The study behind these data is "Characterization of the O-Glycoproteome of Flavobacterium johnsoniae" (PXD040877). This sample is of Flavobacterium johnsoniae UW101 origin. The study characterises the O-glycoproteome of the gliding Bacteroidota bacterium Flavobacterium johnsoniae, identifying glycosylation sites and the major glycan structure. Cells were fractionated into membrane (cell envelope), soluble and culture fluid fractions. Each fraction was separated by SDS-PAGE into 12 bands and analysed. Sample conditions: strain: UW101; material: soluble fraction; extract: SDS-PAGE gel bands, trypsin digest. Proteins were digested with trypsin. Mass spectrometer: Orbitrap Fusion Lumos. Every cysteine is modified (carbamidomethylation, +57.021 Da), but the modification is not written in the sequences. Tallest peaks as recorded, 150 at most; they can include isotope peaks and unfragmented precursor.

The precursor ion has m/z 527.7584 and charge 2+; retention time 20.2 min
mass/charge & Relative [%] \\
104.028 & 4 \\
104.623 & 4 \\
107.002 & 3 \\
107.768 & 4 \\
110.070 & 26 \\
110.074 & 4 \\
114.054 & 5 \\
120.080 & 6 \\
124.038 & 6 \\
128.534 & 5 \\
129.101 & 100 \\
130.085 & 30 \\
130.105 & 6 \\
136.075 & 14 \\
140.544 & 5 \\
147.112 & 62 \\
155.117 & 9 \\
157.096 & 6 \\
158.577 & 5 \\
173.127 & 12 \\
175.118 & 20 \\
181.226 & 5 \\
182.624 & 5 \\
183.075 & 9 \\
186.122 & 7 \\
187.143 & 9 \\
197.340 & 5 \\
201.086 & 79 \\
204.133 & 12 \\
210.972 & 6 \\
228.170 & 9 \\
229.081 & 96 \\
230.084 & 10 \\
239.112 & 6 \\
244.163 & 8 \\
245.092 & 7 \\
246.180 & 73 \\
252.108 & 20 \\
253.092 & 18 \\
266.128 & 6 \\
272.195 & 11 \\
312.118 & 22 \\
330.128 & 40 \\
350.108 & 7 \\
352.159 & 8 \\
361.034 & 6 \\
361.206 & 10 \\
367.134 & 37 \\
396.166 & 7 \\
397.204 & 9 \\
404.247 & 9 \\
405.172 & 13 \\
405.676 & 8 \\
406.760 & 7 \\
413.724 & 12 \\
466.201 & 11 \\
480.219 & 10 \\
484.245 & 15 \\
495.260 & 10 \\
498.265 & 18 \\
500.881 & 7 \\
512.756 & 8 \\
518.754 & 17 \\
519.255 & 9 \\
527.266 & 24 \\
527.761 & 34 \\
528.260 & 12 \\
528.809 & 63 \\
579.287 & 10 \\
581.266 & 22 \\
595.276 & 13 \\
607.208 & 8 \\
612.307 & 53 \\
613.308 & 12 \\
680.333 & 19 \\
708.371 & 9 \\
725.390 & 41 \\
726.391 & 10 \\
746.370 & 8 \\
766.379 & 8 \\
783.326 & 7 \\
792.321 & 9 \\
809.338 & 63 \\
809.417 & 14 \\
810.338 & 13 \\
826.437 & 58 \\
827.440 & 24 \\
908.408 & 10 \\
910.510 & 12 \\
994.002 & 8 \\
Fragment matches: 110.070 is imm H | 114.054 is b1 | 129.101 is y1-H2O | 130.085 is y1-NH3 | 130.105 is y1-H2O 13C | 147.112 is y1 | 201.086 is a2 | 228.170 is y2-H2O | 229.081 is b2 | 230.084 is b2 13C | 246.180 is y2 | 252.108 is int. NH | 253.092 is int. HD | 312.118 is b3-H2O | 330.128 is b3 | 352.159 is int. HDV | 361.206 is y3 | 367.134 is int. NHD | 396.166 is b7-H2O^2 | 405.172 is b7^2 | 405.676 is b7^2 13C | 413.724 is y7^2 | 466.201 is int. NHDV | 480.219 is int. INHD | 498.265 is y4 | 518.754 is prec-H2O^2 | 519.255 is prec-H2O^2 13C | 527.761 is prec^2 | 528.260 is prec^2 13C | 595.276 is y5-NH3 | 612.307 is y5 | 613.308 is y5 13C | 725.390 is y6 | 726.391 is y6 13C | 809.338 is b7 | 809.417 is y7-NH3 | 810.338 is b7 13C | 826.437 is y7 | 827.440 is y7 13C | 908.408 is b8
Possible identities:
* (+26.02)-SDTINHDVK (0.80)
* another sequence or form (0.20)
Measured neutral mass: 1053.502 Da